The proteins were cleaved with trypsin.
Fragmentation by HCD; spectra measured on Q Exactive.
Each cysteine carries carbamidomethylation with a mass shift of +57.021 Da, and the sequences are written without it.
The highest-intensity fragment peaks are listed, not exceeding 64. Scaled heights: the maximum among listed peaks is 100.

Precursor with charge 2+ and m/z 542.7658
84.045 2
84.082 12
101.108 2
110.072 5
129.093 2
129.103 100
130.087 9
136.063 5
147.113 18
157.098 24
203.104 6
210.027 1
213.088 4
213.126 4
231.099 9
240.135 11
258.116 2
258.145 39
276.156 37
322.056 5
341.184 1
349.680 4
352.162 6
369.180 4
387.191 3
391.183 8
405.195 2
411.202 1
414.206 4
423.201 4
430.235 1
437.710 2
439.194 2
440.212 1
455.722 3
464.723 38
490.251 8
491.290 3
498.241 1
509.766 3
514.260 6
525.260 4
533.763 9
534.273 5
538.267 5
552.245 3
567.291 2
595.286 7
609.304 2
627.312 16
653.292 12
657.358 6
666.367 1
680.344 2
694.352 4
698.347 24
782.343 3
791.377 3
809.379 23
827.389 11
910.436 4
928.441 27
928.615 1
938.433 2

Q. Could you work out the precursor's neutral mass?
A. Mass (neutral) 1083.517 Da, computed as (m/z − 1.00728) × 2.

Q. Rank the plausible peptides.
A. GVTEAHVDQ(+0.98)K (confident, 99%)

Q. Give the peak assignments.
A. 84.045 immonium E-H2O | 84.082 immonium K-NH3 | 101.108 immonium K | 110.072 immonium H | 129.103 a2 | 130.087 y1-NH3 | 147.113 y1 | 157.098 b2 | 203.104 TE-CO internal | 213.088 TE-H2O internal | 231.099 TE internal | 240.135 b3-H2O | 258.145 b3 | 276.156 y2 | 349.680 y6²⁺ | 352.162 HVD internal | 369.180 b4-H2O | 387.191 b4 | 391.183 y3 | 405.195 b8²⁺ | 423.201 AHVD internal | 439.194 TEAH internal | 440.212 b5-H2O | 455.722 y8-H2O²⁺ | 464.723 y8²⁺ | 490.251 y4 | 514.260 y9²⁺ | 533.763 p-H2O²⁺ | 567.291 a6 | 595.286 b6 | 609.304 y5-H2O | 627.312 y5 | 680.344 y6-H2O | 694.352 b7 | 698.347 y6 | 791.377 b8-H2O | 809.379 b8 | 827.389 y7 | 910.436 y8-H2O | 928.441 y8 | 938.433 b9

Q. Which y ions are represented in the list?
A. y1, y2, y3, y4, y5, y6, y7, y8 and y9.

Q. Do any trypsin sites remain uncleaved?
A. Count: 0.

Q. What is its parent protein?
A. Glutamine amidotransferase-like class 1 domain-containing protein 3, mitochondrial (Gatd3, Q9D172), residues 222 to 231.

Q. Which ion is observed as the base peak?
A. mz=129.103; ion=a2; description=the first 2 residues (GV), charge 1+, minus CO